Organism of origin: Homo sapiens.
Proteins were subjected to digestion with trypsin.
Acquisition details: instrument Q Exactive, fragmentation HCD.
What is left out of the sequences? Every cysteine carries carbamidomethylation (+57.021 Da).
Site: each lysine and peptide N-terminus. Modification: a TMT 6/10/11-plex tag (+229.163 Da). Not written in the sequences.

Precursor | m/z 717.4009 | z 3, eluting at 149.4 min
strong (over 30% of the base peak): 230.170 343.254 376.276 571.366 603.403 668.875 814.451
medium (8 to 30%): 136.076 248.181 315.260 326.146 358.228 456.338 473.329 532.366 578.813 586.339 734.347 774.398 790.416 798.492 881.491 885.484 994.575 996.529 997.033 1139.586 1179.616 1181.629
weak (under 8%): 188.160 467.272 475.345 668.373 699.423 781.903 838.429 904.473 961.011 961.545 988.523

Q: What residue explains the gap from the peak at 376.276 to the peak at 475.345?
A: The separation is 99.069, consistent with valine (V) at residue mass 99.068.

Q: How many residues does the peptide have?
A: Its length is 15 residues.

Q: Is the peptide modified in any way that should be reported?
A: Negative.

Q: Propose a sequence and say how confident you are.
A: LIDQDARDLYDAGVK (very high, 99%)

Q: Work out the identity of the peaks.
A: 376.276 y1 +K, 475.345 y2 +V, 532.366 y3 +G, 603.403 y4 +A, 881.491 y6 +YD, 994.575 y7 +L, 668.875 y10^2 +ARD, 790.416 y12^2 +QD, 904.473 y14^2 +ID, 343.254 b1 +L, 456.338 b2 +I, 571.366 b3 +D, 699.423 b4 +Q, 814.451 b5 +D, 885.484 b6 +A, 578.813 b8^2 +RD, 774.398 b11^2 +LYD, 838.429 b13^2 +AG, 781.903 y12-NH3^2, 1139.586 b8-NH3, 315.260 a1, 136.076 Imm-Y, 230.170 intact tag

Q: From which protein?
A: Annexin A2 (ANXA2, P07355), residues 190 to 204.

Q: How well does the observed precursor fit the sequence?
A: The calculated value is m/z 717.4001, and the resulting error is +1.1 ppm.

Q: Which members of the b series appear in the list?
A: b1, b2, b3, b4, b5, b6, b8, b11 and b13.

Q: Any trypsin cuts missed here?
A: Yes, 1; the enzyme did not cut after R7.